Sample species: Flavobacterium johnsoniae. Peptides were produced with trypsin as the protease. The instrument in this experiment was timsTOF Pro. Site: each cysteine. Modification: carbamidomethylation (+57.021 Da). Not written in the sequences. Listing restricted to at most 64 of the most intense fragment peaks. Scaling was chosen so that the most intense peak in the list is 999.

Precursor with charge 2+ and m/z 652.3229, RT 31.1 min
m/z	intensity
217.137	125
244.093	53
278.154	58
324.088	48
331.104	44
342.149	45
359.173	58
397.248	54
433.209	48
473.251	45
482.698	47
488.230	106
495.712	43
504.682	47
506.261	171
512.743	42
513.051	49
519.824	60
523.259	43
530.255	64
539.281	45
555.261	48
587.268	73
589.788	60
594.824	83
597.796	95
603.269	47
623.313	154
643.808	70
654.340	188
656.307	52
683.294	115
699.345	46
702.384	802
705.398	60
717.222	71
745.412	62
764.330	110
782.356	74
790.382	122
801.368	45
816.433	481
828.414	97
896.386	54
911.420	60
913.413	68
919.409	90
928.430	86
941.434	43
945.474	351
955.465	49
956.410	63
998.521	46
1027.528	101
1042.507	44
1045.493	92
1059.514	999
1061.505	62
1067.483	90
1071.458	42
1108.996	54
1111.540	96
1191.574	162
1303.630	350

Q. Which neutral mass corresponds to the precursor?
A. In daltons, 1302.631, from (m/z − 1.00728) × 2.

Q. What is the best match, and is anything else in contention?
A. IMNENPVEVMK (0.99)

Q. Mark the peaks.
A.
1059.51  y9
702.38  y6
816.43  y7
945.47  y8
1303.63  precursor
506.26  y4
217.14  a2
928.43  y8-17
587.27  y10-17^2+
643.81  precursor-17^2+
530.26  y9^2+
359.17  b3
278.15  y2
244.09  internal-NE
342.15  b3-17
1042.51  y9-17

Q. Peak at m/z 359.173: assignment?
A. What appears at m/z 359.173 is b3, namely the first 3 residues (IMN), charge 1+.

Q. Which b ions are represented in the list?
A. b3.

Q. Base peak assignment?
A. m/z 1059.514 is assigned as y9, that is, the last 9 residues (NENPVEVMK), charge 1+.

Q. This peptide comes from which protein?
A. Fructokinase (SAMN05444388_11218, A0A1M5TS13), residues 259 to 269.